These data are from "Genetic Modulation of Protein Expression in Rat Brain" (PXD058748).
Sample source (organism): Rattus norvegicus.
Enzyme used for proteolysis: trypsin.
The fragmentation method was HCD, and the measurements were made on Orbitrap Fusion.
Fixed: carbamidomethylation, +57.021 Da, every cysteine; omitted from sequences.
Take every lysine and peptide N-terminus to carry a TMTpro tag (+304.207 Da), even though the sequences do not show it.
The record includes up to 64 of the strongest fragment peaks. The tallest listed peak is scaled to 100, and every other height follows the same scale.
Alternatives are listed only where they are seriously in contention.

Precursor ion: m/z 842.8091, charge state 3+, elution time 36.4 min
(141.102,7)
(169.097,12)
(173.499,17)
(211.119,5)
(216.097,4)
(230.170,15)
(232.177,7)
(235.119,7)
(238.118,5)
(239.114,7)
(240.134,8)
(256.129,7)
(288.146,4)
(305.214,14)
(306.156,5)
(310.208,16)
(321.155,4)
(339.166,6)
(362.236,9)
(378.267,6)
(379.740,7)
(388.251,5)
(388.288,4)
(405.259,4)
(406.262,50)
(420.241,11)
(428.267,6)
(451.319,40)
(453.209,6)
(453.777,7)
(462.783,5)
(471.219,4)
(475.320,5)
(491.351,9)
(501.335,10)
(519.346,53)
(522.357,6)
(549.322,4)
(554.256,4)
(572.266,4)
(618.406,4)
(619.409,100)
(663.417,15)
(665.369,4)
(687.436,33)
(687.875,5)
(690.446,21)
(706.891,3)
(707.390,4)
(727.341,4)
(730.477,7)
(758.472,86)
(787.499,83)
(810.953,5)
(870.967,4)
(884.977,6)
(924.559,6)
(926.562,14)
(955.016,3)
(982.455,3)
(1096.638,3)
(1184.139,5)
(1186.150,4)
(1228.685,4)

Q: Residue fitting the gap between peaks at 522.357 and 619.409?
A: The gap equals 97.052 and corresponds to proline (P), which has a residue mass of 97.053.

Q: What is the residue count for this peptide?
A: Residues: 20.

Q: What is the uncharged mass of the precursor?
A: 2525.405 Da, i.e. (m/z − 1.00728) × 3.

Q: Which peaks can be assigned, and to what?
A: 451.319 is y(1)+ +K | 522.357 is y(2)+ +A | 619.409 is y(3)+ +P | 310.208 is y(3)++ | 690.446 is y(4)+ +A | 787.499 is y(5)+ +P | 924.559 is y(6)+ +H | 462.783 is y(6)++ | 1096.638 is y(8)+ +AT | 706.891 is y(11)++ +NTT | 884.977 is y(15)++ | 406.262 is b(1)+ +T | 519.346 is b(2)+ +L | 687.436 is b(4)+ +PA | 758.472 is b(5)+ +A | 926.562 is b(7)+ +PA | 1228.685 is b(10)+ +STN | 501.335 is b(2)-H2O+ | 378.267 is a(1)+ | 491.351 is a(2)+ | 730.477 is a(5)+ | 141.102 is internal-PA-CO | 169.097 is internal-PA | 211.119 is internal-TH-CO | 216.097 is internal-TN | 235.119 is internal-HP | 238.118 is internal-PAS-H2O | 239.114 is internal-TH | 240.134 is internal-PAA | 256.129 is internal-PAS | 306.156 is internal-HPA | 471.219 is internal-PASTN | 572.266 is internal-PASTNT | 305.214 is whole tag | 707.390 is y(11)++ 13C

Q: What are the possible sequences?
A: TLPAAPASTNTTATHPAPAK [99%]

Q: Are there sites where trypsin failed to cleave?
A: None present.